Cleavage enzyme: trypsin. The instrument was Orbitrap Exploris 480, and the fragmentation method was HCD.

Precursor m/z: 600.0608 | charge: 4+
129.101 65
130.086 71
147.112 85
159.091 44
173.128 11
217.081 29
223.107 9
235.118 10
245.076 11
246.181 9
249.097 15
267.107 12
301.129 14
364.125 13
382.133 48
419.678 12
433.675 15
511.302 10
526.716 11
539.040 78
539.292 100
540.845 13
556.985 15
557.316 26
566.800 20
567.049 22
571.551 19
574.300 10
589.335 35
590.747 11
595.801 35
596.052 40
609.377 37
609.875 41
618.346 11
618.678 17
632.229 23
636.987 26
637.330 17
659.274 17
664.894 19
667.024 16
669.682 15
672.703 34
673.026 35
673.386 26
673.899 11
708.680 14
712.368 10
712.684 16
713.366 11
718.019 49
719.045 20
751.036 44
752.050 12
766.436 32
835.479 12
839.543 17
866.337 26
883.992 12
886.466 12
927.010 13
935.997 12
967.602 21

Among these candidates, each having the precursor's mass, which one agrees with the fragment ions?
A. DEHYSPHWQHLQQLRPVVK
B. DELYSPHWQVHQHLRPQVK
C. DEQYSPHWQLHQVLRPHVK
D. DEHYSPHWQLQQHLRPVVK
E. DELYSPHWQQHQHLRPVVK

Candidate A. The number of matched b and y ions is 24 for A, 5 for B, 5 for C, 20 for D and 6 for E.

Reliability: 0.99
What each peak is:
m/z 129.10: y1-H2O
m/z 130.09: y1-NH3
m/z 147.11: y1
m/z 159.09: imm. W
m/z 173.13: y3(2+)
m/z 217.08: a2
m/z 235.12: int PH
m/z 245.08: b2
m/z 246.18: y2
m/z 249.10: int EH-H2O
m/z 267.11: int EH
m/z 301.13: int HY
m/z 364.13: b3-H2O
m/z 382.13: b3
m/z 433.68: b7(2+)
m/z 511.30: y12(3+)
m/z 526.72: b8(2+)
m/z 539.04: y17(4+)
m/z 539.29: y17(4+) 13C
m/z 540.85: y9(2+)
m/z 556.99: y13(3+)
m/z 557.32: y13(3+) 13C
m/z 589.34: y14(3+)
m/z 590.75: b9(2+)
m/z 595.80: precursor-NH3(4+)
m/z 596.05: precursor-NH3(4+) 13C
m/z 609.38: y10(2+)
m/z 609.88: y10(2+) 13C
m/z 618.35: y15(3+)
m/z 618.68: y15(3+) 13C
m/z 632.23: b5
m/z 659.27: b10(2+)
m/z 664.89: y11-NH3(2+)
m/z 672.70: y16(3+)
m/z 718.02: b17(3+)
m/z 751.04: b18(3+)
m/z 766.44: y12(2+)
m/z 839.54: y7
m/z 866.34: b7
m/z 927.01: y15(2+)
m/z 967.60: y8